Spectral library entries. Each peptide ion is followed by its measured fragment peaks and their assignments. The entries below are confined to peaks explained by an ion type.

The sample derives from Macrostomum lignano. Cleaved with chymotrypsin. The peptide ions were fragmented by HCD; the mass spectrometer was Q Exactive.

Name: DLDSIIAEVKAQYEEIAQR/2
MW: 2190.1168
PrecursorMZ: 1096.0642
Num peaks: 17
175.119 28 y_1
201.124 50 a_2
229.118 47 b_2
344.145 43 b_3
374.214 24 y_3
413.166 100 b_4-H2O
431.177 82 b_4
487.297 28 y_4
516.267 27 a_5
526.250 83 b_5-H2O
544.263 57 b_5
908.445 29 y_7
1107.545 69 y_9
1235.636 66 y_10
1334.697 33 y_11
1463.747 25 y_12
1534.776 37 y_13
Estimated confidence: very strong